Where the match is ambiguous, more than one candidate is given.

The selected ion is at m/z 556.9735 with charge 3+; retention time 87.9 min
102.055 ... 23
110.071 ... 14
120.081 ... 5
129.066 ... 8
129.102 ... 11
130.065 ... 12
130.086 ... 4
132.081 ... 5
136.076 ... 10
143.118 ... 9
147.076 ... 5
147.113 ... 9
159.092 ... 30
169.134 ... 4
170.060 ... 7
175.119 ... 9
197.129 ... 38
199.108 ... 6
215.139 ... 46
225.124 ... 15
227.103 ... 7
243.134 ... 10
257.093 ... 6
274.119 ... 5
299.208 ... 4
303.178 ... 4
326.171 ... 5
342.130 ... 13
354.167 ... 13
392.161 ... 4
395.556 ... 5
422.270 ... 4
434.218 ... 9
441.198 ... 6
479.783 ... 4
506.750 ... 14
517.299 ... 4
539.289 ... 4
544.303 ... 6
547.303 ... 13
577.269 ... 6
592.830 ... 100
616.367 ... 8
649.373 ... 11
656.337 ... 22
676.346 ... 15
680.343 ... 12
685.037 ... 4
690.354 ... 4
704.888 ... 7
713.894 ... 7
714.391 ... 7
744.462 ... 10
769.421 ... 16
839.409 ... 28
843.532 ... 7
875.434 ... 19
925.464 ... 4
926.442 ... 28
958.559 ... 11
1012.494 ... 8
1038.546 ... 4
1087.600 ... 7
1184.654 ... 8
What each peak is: no ion series assigned
Match: unassigned
Observed mass: 1667.899 Da

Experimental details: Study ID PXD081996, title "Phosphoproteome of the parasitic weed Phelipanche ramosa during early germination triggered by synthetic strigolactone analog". Experimental condition: organism: Phelipanche ramosa; material: seeds. Cleavage enzyme: trypsin. MS instrument: Orbitrap Exploris 240 | fragmentation: HCD.